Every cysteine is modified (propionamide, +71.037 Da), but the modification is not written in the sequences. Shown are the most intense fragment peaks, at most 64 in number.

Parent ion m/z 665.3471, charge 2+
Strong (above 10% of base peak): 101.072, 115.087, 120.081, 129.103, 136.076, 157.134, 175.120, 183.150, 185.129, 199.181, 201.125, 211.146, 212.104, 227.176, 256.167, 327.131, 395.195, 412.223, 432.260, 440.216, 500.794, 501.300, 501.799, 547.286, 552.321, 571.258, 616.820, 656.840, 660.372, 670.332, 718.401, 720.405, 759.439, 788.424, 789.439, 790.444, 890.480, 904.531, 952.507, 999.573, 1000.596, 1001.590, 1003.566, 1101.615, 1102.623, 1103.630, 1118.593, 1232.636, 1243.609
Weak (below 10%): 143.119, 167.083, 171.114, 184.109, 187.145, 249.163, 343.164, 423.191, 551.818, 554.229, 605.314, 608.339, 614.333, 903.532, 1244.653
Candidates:
* PNDLMVLDKER | almost certain
Modifications: none
Formula: C56H96N16O19S
Precursor error: +2.9 ppm
Bonds covered: 9 of 10
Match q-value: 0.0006
Observed mass: 1328.680 Da
Peptide ends: one end was not made by the enzyme
Residues whose order the peaks leave open: K9-E10
Ion assignments: 327.131 (b3), 890.480 (y7), 759.439 (y6), 660.372 (y5), 432.260 (y3), 212.104 (b2), 1118.593 (y9), 1003.566 (y8), 175.120 (y1), 440.216 (b4), 1232.636 (y10), 547.286 (y4), 616.820 (y10++), 412.223 (a4), 656.840 (parent-NH3++), 571.258 (b5), 670.332 (b6), 423.191 (b4-NH3), 184.109 (a2), 343.164 (internal-NDL), 554.229 (b5-NH3)

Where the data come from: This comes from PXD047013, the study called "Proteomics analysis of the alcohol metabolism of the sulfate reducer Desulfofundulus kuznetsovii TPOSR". Organism: Desulfofundulus sp. TPOSR. Sample conditions: strain: TPOSR (DSM 110707); genome: GCF_011393055.1; material: cells; treatment: lactate (20 mM) as electron donor; time: mid-exponential phase. For digestion, trypsin was used. Precursors were fragmented using HCD; instrument: Orbitrap Exploris 480.